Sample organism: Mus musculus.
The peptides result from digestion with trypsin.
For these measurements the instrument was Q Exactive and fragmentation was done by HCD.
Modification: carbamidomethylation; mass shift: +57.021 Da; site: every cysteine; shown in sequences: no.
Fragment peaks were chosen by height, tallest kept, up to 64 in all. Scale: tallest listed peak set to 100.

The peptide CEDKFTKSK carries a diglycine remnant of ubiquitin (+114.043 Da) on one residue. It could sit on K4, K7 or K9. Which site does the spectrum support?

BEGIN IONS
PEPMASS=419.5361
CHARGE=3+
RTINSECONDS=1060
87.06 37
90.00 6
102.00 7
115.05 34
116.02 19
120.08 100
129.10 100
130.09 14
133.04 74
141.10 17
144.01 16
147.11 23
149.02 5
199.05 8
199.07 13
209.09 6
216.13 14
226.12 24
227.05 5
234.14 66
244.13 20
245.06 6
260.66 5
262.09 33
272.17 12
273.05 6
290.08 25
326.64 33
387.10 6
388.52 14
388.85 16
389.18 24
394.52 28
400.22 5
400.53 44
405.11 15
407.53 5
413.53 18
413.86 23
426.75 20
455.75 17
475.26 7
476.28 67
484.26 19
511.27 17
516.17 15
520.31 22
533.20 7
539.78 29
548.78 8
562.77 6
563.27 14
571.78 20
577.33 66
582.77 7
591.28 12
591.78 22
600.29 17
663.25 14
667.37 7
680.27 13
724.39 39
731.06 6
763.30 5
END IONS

It sits on K7: CEDKFTK(+114.04)SK. What is seen for y1 at 147.11 and y2 at 234.14 fits K7 and does not fit K9. The ions y3 at 476.28, y4 at 577.33 and y5 at 724.39 fit K7 and not K4.

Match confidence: 0.99
Annotation:
y1 147.11
y2 234.14
y3 476.28
y4 577.33
y5 724.39
y6++ 426.75
y7++ 484.26
y8++ 548.78
b2 290.08
b3 405.11
b4 533.20
b5 680.27
y1-H2O 129.10
y1-NH3 130.09
y2-H2O 216.13
y7-H2O++ 475.26
y8-H2O++ 539.78
b3-H2O 387.10
b4-NH3 516.17
b5-NH3 663.25
b6-H2O 763.30
a1 133.04
a2 262.09
prec-H2O+++ 413.53
prec-NH3+++ 413.86
DK internal 244.13
imm F 120.08